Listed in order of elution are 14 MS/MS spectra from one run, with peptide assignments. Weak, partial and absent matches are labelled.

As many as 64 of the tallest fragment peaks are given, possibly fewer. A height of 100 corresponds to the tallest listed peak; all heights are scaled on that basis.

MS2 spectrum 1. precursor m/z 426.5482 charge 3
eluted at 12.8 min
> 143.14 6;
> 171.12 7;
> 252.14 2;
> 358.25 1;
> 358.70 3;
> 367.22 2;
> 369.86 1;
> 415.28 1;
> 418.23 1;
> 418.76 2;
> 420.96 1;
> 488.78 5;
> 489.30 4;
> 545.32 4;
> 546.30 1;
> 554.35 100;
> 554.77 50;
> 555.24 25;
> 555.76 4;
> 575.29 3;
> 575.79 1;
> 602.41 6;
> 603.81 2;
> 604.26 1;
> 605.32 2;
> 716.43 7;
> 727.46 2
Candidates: no confident match

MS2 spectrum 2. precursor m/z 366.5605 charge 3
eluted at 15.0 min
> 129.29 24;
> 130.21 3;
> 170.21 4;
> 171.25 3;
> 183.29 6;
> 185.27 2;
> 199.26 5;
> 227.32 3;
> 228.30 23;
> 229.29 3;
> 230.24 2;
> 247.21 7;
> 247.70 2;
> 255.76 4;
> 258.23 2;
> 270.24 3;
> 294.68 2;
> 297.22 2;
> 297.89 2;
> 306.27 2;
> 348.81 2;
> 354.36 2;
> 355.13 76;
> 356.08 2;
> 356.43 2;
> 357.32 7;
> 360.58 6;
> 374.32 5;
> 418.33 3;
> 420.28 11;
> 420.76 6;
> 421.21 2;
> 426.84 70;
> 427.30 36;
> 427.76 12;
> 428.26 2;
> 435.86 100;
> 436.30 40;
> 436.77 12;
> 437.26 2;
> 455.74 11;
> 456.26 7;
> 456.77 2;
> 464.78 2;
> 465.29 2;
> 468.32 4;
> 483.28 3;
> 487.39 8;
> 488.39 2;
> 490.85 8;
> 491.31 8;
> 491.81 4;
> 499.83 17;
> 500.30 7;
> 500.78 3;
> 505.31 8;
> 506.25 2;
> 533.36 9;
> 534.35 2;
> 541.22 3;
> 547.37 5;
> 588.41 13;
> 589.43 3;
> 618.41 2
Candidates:
* VKPGQTIQVK (confidence 0.99)
Mods: none | From protein: Small ribosomal subunit protein uS4 (rpsD, B7GSB1)
Peak labels:
129.29  y1-H2O+
228.30  b2+
374.32  y3+
426.84  b8++
435.86  y8++
487.39  y4+
488.39  y4+ M+1
490.85  y9-H2O++
499.83  y9++
588.41  y5+
589.43  y5+ M+1

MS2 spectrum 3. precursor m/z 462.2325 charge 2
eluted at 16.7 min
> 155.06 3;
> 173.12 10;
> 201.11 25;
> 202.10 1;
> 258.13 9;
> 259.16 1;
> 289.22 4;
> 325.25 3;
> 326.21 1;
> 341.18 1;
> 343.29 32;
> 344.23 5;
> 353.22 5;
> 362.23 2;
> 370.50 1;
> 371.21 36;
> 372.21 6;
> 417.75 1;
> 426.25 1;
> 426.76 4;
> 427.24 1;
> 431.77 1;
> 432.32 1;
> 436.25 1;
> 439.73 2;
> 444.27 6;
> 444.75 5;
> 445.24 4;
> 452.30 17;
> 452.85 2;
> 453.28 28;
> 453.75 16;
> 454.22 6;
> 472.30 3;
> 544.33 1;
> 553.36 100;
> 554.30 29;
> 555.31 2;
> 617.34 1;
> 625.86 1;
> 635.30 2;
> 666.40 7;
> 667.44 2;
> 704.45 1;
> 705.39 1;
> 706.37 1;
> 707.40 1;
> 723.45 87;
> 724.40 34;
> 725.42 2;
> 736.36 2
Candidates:
* AEGITYNR (confidence 0.99)
Mods: none | From protein: Large ribosomal subunit protein bL20 (rplT, B7GQC4)
Peak labels:
173.12  a2+
201.11  b2+
258.13  b3+
289.22  y2+
343.29  a4+
353.22  b4-H2O+
371.21  b4+
372.21  b4+ M+1
426.76  y7++
444.27  a5+
452.30  y3+
453.28  prec-H2O++
472.30  b5+
553.36  y4+
554.30  y4+ M+1
635.30  b6+
666.40  y5+
667.44  y5+ M+1
723.45  y6+
724.40  y6+ M+1

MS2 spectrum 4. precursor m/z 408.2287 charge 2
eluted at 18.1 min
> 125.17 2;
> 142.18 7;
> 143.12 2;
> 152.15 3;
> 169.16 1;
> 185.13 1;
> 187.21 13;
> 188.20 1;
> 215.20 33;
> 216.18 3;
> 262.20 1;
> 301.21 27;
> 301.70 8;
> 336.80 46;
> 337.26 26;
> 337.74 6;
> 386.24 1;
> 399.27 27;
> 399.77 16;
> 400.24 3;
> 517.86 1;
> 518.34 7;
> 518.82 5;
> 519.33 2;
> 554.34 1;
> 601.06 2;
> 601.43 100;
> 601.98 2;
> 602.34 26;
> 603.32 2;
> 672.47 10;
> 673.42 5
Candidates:
* LTPLEDK (confidence 0.55)
Peak labels:
187.21  a2+
215.20  b2+
262.20  y2+
301.21  y5++
399.27  prec-H2O++
601.43  y5+

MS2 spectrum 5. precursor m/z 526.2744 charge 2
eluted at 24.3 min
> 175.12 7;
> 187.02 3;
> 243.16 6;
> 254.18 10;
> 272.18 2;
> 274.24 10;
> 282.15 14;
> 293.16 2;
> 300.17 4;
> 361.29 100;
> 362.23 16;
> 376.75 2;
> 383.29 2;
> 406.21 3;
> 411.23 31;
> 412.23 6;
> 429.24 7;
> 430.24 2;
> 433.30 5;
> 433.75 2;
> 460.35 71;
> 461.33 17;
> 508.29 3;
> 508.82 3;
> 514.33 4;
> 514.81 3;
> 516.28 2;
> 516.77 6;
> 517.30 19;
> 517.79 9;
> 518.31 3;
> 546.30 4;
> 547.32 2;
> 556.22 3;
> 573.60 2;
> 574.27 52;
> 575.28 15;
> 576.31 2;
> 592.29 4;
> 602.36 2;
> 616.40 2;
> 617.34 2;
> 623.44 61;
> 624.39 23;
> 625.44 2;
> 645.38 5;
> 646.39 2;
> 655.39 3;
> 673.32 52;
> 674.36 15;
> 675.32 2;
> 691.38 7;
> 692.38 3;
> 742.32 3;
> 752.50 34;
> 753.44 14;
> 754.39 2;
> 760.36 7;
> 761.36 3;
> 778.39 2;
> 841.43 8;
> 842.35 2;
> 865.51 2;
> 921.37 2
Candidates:
* EGIEYVSVR (confidence 0.99)
Mods: none | From protein: Glutamine synthetase (Blon_1893, B7GTQ8)
Peak labels:
175.12  y1+
187.02  b2+
272.18  a3+
274.24  y2+
282.15  b3-H2O+
300.17  b3+
361.29  y3+
362.23  y3+ M+1
411.23  b4-H2O+
412.23  b4-H2O+ M+1
429.24  b4+
430.24  b4+ M+1
433.30  y7++
460.35  y4+
461.33  y4+ M+1
517.30  prec-H2O++
574.27  b5-H2O+
575.28  b5-H2O+ M+1
592.29  b5+
623.44  y5+
624.39  y5+ M+1
673.32  b6-H2O+
674.36  b6-H2O+ M+1
691.38  b6+
692.38  b6+ M+1
752.50  y6+
753.44  y6+ M+1
760.36  b7-H2O+
761.36  b7-H2O+ M+1
778.39  b7+
865.51  y7+

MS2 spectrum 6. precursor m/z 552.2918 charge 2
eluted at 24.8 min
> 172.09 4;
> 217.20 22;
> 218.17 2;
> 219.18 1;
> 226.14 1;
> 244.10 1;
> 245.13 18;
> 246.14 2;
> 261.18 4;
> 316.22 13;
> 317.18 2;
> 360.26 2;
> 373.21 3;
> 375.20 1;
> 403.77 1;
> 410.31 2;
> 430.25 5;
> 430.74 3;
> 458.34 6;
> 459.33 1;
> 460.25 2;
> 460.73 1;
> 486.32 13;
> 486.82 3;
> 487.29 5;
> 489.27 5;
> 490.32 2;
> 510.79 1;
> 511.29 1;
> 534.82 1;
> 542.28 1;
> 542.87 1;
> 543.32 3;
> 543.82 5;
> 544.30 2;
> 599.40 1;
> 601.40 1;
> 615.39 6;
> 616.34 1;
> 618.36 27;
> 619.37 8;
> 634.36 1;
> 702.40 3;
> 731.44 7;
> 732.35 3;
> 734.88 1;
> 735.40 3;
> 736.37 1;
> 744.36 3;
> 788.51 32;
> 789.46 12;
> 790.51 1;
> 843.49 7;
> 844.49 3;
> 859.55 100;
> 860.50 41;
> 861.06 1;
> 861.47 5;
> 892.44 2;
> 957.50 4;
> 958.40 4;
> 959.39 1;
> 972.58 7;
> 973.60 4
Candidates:
* MLAGLEEVNK (confidence 0.99)
Mods: none | From protein: ABC transporter related (Blon_2475, B7GPD4)
Peak labels:
217.20  a2+
245.13  b2+
261.18  y2+
316.22  b3+
360.26  y3+
373.21  b4+
430.25  y8++
458.34  a5+
486.32  b5+
486.82  y9++
489.27  y4+
543.32  prec-H2O++
615.39  b6+
616.34  b6+ M+1
618.36  y5+
619.37  y5+ M+1
731.44  y6+
732.35  y6+ M+1
744.36  b7+
788.51  y7+
789.46  y7+ M+1
843.49  b8+
844.49  b8+ M+1
859.55  y8+
860.50  y8+ M+1
957.50  b9+
972.58  y9+
973.60  y9+ M+1

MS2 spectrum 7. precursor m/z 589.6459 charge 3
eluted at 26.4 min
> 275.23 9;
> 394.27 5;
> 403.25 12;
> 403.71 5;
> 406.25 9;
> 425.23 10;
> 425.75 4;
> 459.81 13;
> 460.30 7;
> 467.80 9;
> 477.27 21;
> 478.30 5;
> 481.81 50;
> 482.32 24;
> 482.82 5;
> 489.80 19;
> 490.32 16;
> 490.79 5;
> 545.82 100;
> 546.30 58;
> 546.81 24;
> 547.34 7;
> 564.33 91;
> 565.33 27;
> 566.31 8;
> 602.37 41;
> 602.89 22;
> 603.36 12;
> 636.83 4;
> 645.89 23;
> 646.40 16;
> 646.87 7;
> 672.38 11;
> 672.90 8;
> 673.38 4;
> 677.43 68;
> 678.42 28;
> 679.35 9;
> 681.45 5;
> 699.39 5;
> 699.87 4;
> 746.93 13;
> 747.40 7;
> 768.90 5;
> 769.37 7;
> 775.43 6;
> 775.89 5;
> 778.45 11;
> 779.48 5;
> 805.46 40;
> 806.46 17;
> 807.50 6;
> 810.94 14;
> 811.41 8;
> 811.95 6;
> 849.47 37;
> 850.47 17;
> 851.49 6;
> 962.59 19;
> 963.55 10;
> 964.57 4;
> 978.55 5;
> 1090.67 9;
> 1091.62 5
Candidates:
* AGAAVAHEAALQISAMGAK (confidence 0.99)
Mods: none | From protein: Elongation factor Ts (tsf, B7GQR9)
Peak labels:
275.23  y3+
403.25  y8++
406.25  y4+
425.23  b10++
459.81  y9++
477.27  y5+
478.30  y5+ M+1
481.81  b11++
545.82  b12++
564.33  y6+
565.33  y6+ M+1
602.37  b13++
636.83  b14-H2O++
645.89  b14++
672.38  b15-H2O++
677.43  y7+
678.42  y7+ M+1
681.45  b15++
699.39  y14++
746.93  b16++
778.45  b9+
779.48  b9+ M+1
805.46  y8+
806.46  y8+ M+1
810.94  b18++ or y17-H2O++
849.47  b10+
850.47  b10+ M+1
962.59  b11+
963.55  b11+ M+1
1090.67  b12+
1091.62  b12+ M+1

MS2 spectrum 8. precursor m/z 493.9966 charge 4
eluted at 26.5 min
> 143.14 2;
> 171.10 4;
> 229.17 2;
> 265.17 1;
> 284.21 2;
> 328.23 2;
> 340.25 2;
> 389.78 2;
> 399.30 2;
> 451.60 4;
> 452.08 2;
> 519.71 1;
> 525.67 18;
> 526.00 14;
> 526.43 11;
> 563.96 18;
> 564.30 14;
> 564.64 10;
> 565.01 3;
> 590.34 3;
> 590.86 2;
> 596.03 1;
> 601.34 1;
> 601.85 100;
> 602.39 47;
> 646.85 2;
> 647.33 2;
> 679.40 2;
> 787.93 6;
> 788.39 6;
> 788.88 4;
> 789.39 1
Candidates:
* GLLDPETPKEDSPFYHK (confidence 0.90)
Mods: none | From protein: Transketolase (Blon_1096, B7GQV6)
Peak labels:
171.10  b2+
399.30  b4+
525.67  y13+++
563.96  y14+++
601.85  y15+++
787.93  y13++

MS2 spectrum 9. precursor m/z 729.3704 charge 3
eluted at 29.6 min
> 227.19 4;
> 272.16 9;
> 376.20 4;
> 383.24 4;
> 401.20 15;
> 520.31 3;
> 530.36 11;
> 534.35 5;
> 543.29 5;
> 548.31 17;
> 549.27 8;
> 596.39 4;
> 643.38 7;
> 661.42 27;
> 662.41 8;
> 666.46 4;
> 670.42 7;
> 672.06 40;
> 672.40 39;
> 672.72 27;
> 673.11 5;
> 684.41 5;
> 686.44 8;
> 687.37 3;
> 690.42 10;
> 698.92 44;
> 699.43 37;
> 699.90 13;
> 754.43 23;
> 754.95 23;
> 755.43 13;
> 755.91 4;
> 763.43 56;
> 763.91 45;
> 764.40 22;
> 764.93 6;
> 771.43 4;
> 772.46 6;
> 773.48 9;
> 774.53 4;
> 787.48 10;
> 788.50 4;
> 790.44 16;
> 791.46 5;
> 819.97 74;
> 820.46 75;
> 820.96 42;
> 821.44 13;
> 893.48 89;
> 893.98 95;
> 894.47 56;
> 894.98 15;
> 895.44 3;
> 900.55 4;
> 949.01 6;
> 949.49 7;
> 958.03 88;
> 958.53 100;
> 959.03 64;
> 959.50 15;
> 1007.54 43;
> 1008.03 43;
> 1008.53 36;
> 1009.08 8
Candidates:
* TAVEFIEPLTHEEGVSQATK (confidence 0.99)
Mods: none | From protein: Galactokinase (Blon_2062, B7GUI0)
Peak labels:
272.16  b3+
383.24  b4-H2O+
401.20  b4+
520.31  a5+
530.36  b5-H2O+
534.35  y5+
543.29  y10++
548.31  b5+
549.27  b5+ M+1
643.38  b6-H2O+
661.42  b6+
662.41  b6+ M+1
672.06  y18+++
684.41  b12++
690.42  y7+
698.92  y13++
754.43  y14-H2O++
763.43  y14++
772.46  b7-H2O+
790.44  b7+
791.46  b7+ M+1
819.97  y15++
893.48  y16++
958.03  y17++
1007.54  y18++

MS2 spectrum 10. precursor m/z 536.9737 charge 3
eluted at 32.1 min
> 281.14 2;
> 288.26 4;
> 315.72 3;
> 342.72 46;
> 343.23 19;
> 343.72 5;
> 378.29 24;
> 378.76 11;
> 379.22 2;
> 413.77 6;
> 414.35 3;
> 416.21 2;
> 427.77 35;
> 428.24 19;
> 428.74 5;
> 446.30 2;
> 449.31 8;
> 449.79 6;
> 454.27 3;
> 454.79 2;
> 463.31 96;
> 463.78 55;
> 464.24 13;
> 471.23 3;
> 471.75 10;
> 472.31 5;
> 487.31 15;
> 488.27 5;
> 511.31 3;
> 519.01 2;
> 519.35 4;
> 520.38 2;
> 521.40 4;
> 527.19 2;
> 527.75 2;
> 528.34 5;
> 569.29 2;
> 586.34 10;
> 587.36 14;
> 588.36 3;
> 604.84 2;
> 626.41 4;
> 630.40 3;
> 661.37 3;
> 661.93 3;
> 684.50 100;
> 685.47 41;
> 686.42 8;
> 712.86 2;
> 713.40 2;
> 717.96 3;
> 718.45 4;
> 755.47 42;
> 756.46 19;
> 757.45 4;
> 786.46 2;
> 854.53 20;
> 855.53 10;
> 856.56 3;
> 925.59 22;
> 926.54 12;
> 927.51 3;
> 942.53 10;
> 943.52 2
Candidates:
* RGLALDEVAPDALLR (confidence 0.99)
Mods: none | From protein: Small ribosomal subunit protein uS5 (rpsE, B7GNC3)
Peak labels:
288.26  y2+
342.72  y6++
378.29  y7++ or b7++
427.77  y8++ or b8++
463.31  b9++
472.31  y4+
511.31  b5+
587.36  y5+
588.36  y5+ M+1
604.84  b12++
626.41  b6+
661.37  b13++
684.50  y6+
685.47  y6+ M+1
755.47  y7+ or b7+
854.53  y8+ or b8+
925.59  b9+
926.54  b9+ M+1

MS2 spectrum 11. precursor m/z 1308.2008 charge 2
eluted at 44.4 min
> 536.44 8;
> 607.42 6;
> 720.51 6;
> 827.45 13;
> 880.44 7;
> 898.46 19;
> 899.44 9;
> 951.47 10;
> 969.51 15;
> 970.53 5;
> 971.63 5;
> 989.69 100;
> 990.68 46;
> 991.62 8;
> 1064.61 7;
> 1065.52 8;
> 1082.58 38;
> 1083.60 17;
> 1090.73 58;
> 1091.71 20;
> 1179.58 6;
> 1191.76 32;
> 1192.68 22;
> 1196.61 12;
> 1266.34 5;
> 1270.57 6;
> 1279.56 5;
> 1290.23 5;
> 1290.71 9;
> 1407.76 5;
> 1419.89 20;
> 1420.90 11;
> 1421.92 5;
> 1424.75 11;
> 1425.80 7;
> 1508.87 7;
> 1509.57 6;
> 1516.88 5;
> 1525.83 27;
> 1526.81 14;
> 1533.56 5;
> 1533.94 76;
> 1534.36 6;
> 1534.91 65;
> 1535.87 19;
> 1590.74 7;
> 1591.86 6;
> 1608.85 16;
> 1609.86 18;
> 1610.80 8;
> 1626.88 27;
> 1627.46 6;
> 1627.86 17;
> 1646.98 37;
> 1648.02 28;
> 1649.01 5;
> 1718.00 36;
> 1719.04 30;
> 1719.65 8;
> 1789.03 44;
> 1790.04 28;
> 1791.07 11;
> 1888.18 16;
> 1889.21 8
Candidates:
* GGQAGDIEVAAINDLTTPATLAYLLK (confidence 0.99)
Mods: none | From protein: Glyceraldehyde-3-phosphate dehydrogenase, type I (Blon_0900, B7GQC0)
Peak labels:
536.44  y4+
607.42  y5+
720.51  y6+
827.45  b9+
880.44  b10-H2O+
898.46  b10+
899.44  b10+ M+1
951.47  b11-H2O+
969.51  b11+
970.53  b11+ M+1
989.69  y9+
990.68  y9+ M+1
1064.61  b12-H2O+
1065.52  b12-NH3+
1082.58  b12+
1083.60  b12+ M+1
1090.73  y10+
1091.71  y10+ M+1
1179.58  b13-NH3+
1191.76  y11+
1192.68  y11+ M+1
1196.61  b13+
1407.76  b15-NH3+
1419.89  y13+
1420.90  y13+ M+1
1424.75  b15+
1425.80  b15+ M+1
1508.87  b16-NH3+
1516.88  y14-NH3+
1525.83  b16+
1526.81  b16+ M+1
1533.94  y14+
1608.85  b17-H2O+
1609.86  b17-NH3+
1610.80  b17-NH3+ M+1
1626.88  b17+
1646.98  y15+
1648.02  y15+ M+1
1718.00  y16+
1719.04  y16+ M+1
1789.03  y17+
1790.04  y17+ M+1
1888.18  y18+
1889.21  y18+ M+1

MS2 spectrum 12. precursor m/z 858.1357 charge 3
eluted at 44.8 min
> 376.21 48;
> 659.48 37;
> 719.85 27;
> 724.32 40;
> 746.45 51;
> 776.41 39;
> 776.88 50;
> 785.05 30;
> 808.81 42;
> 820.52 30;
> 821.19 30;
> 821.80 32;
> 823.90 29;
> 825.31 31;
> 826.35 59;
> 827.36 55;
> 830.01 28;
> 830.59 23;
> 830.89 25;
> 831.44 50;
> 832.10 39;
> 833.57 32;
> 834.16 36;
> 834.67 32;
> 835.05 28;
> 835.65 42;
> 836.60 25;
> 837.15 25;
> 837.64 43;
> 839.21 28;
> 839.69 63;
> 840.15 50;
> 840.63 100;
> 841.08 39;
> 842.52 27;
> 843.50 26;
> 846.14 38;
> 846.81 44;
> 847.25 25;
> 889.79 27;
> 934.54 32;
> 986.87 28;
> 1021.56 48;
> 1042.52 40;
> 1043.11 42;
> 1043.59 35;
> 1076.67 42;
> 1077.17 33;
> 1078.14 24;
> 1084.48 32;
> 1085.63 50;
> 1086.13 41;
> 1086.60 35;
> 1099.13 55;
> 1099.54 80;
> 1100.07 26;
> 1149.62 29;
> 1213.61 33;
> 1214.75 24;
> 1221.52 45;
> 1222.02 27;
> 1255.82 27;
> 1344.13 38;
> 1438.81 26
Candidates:
* SDSLPM(ox)PLGGLGIAIISTSSGLLTQK (confidence 0.90)
Mods: oxidation on M6 | From protein: Small ribosomal subunit protein uS8 (rpsH, B7GNC6)
Peak labels:
376.21  y3+
659.48  y6+
719.85  b15++
746.45  y7+
776.88  b16++
830.01  y17++
833.57  y8+
934.54  y9+
1021.56  y10+
1042.52  b22++
1084.48  b11+
1085.63  y22++
1099.54  b23++
1149.62  b24++
1213.61  b25++
1438.81  b15+

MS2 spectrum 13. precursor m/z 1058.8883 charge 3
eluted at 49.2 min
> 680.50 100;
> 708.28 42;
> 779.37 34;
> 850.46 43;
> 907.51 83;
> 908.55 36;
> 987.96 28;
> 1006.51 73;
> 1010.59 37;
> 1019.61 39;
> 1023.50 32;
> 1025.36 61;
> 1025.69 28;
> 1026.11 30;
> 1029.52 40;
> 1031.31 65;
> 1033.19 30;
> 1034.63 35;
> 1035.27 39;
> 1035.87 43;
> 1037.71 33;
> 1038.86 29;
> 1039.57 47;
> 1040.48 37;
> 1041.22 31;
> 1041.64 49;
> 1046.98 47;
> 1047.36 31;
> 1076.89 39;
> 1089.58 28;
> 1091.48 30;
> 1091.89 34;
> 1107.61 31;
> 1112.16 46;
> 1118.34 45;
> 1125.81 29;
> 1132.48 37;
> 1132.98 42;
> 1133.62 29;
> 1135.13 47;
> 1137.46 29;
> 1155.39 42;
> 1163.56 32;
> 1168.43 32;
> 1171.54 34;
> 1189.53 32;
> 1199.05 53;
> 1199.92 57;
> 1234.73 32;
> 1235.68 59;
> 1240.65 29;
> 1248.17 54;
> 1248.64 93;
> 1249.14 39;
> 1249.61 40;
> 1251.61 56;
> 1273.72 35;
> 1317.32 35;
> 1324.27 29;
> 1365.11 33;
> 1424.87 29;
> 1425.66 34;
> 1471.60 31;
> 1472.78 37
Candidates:
* LLPVGTVPPEEPSSPLVQVASAVGAAMDMVGR (confidence 0.90)
Mods: none | From protein: Aldehyde dehydrogenase (Blon_1961, B7GU83)
Peak labels:
680.50  b7+
708.28  y6+
779.37  y7+
850.46  y8+
907.51  y9+
908.55  y9+ M+1
1006.51  y10+
1125.81  b23-H2O++
1199.92  y24++
1235.68  y13+
1248.17  y25++

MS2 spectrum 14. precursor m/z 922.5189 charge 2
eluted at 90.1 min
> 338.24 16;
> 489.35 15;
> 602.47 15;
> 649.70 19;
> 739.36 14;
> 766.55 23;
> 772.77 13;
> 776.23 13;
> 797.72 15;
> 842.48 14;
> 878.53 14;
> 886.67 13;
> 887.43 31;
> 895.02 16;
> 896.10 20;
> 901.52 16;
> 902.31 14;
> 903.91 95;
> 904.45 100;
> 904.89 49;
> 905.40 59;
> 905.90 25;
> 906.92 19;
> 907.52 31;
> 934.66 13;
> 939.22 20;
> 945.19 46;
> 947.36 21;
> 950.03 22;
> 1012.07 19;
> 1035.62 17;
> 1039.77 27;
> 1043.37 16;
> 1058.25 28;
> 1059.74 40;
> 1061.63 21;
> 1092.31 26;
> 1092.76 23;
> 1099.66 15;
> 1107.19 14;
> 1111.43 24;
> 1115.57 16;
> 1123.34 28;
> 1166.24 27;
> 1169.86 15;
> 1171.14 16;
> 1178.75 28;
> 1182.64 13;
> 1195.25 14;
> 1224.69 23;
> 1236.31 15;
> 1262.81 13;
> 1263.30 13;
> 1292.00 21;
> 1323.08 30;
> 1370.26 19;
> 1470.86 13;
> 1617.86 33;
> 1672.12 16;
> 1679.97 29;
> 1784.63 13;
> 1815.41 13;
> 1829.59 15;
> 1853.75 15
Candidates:
* LAVIGAGAVGSTLAFAAAQR (confidence 0.90)
Mods: none | From protein: L-lactate dehydrogenase 2 (ldh2, P0CW93)
Peak labels:
878.53  b11-H2O+
1035.62  y10+
1092.76  y11+ or b13-H2O+
1262.81  y13+
1470.86  b17+

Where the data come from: The study's record names Bifidobacterium longum subsp. infantis and Bifidobacterium longum subsp. infantis ATCC 15697 = JCM 1222 = DSM 20088. Mid-exponential cell pellets, PBS-washed, lysed in SDS and sonicated; S-Trap reduction, alkylation and trypsin digestion; ZipTip C18 cleanup; Easy-nLC 1000 nanoLC on Orbitrap Fusion, label-free, PEAKS search with 15N as a variable modification. Conditions of this sample: strain: ATCC 15697 (UMA 272); material: cells; medium: modified MRS with L-cysteine 0.03% only; time: mid-exponential phase. The sample was digested using trypsin. Source instrument: Orbitrap Fusion. Fragment m/z values are accurate only to about 0.5.